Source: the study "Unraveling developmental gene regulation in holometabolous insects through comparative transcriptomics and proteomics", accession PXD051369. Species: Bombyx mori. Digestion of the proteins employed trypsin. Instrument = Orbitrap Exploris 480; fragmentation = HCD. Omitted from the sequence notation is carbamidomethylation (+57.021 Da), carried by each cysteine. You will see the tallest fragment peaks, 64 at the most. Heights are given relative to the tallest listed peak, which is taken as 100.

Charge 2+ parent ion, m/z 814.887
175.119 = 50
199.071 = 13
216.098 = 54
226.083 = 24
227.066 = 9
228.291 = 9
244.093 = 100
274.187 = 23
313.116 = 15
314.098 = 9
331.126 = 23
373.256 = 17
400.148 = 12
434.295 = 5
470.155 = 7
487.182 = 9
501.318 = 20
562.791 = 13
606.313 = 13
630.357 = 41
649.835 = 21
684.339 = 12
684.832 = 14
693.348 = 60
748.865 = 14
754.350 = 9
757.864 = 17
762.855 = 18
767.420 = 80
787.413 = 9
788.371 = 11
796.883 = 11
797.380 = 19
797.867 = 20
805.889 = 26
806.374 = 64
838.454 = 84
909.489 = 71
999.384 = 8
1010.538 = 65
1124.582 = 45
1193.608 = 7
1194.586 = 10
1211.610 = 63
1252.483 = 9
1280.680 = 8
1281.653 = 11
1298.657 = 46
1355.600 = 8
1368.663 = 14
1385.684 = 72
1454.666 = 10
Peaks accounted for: 175.119 = y1+ +R, 274.187 = y2+ +V, 373.256 = y3+ +V, 501.318 = y4+ +Q, 630.357 = y5+ +E, 767.420 = y6+ +H, 838.454 = y7+ +A, 909.489 = y8+ +A, 1010.538 = y9+ +T, 1124.582 = y10+ +N, 562.791 = y10++, 1211.610 = y11+ +S, 606.313 = y11++, 1298.657 = y12+ +S, 649.835 = y12++, 1385.684 = y13+ +S, 693.348 = y13++, 757.864 = y14++ +E, 244.093 = b2+ +NE, 331.126 = b3+ +S, 1355.600 = b13+, 1454.666 = b14+ +V, 1193.608 = y11-H2O+, 1194.586 = y11-NH3+, 1368.663 = y13-NH3+, 684.339 = y13-H2O++, 684.832 = y13-NH3++, 748.865 = y14-H2O++, 226.083 = b2-H2O+, 227.066 = b2-NH3+, 313.116 = b3-H2O+, 314.098 = b3-NH3+, 400.148 = b4-H2O+, 487.182 = b5-H2O+, 216.098 = a2+, 805.889 = prec-H2O++, 806.374 = prec-NH3++
Peptide: NESSSNTAAHEQVVR
Reliability: 0.99
Competing matches: none found
Mods: none
Chemical formula: C64H105N23O27
Share of listed intensity explained: 88%
Bonds covered: 14 of 14
Stretches of unproven order: none